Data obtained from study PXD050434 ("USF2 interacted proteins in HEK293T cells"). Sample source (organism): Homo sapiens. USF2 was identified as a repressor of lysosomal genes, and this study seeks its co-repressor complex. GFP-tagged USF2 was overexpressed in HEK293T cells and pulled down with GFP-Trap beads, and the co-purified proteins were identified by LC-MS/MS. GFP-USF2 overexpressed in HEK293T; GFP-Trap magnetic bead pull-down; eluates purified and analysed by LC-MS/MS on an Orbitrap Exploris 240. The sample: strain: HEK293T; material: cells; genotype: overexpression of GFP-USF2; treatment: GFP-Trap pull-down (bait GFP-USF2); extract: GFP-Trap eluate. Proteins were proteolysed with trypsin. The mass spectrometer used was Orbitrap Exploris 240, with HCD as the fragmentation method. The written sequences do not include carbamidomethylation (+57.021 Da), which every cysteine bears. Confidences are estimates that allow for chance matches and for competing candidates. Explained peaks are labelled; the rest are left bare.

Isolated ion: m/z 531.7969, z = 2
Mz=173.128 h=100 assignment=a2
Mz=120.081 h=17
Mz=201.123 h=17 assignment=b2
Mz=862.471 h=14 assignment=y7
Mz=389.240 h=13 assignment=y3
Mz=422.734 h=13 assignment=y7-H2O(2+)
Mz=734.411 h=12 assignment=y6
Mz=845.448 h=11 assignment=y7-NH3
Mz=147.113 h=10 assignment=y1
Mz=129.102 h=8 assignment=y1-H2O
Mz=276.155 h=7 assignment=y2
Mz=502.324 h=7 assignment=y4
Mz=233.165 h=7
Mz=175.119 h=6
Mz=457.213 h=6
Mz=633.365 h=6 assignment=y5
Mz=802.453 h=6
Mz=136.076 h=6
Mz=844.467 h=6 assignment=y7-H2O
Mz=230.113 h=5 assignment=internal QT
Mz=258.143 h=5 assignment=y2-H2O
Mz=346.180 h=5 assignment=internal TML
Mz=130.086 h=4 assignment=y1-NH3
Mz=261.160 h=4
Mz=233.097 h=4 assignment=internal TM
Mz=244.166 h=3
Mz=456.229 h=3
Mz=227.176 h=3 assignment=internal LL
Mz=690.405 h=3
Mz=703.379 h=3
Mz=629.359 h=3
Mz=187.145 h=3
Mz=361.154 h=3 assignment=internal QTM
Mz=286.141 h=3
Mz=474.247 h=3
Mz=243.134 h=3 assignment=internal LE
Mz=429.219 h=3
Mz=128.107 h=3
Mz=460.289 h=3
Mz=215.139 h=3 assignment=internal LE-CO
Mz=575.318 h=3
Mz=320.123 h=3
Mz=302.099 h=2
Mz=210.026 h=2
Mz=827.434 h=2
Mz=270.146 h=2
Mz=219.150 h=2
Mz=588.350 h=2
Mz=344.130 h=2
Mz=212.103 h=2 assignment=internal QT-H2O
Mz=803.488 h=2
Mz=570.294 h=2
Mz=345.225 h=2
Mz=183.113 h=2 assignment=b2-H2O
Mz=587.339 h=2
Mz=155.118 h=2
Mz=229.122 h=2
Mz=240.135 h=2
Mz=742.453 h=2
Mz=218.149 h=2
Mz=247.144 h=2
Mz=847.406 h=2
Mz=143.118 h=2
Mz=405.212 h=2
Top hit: SIQTMLLEK (confident, 99%)
Chemical formula: C46H83N11O15S; Error: +0.2 ppm; Share of listed intensity explained: 66%; Cleavages seen: 7 of 8; Protein match: Unconventional myosin-XVIIIa (MYO18A, Q92614); Precursor neutral mass: 1061.579 Da; Cleavage: one end was not made by the enzyme; Order taken from the database: S1-I2